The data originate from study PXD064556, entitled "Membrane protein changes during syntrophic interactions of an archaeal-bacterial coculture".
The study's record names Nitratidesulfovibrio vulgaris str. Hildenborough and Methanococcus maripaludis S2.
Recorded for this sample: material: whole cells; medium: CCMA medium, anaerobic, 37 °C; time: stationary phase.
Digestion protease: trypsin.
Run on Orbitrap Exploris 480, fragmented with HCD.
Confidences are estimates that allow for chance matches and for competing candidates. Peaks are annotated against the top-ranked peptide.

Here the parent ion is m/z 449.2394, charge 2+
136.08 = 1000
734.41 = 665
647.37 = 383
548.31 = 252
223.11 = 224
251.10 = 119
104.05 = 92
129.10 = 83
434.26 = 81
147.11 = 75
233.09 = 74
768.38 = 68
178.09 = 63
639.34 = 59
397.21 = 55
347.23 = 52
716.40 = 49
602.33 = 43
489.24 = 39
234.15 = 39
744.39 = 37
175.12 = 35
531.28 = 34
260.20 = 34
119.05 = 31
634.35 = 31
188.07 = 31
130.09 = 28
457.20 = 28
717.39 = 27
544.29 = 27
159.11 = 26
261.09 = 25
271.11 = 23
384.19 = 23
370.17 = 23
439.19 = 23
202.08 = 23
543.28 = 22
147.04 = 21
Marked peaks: 147.11: y1 +K; 260.20: y2 +L; 347.23: y3 +S; 434.26: y4 +S; 548.31: y5 +N; 647.37: y6 +V; 734.41: y7 +S; 251.10: b2 +YS; 129.10: y1-H2O; 130.09: y1-NH3; 531.28: y5-NH3; 716.40: y7-H2O; 233.09: b2-H2O; 223.11: a2; 202.08: internal NS; 136.08: imm(Y)
Candidate: YSVNSSLK
Posterior probability: 99%
Chemical formula: C39H64N10O14; Calculated monoisotopic mass: 896.4603 Da; Error: +4.3 ppm; Backbone bonds with an ion: 7 of 7; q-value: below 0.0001; Protein match: GTPase Der (der, Q725L9); Location: 297-304; Neutral mass: 896.464 Da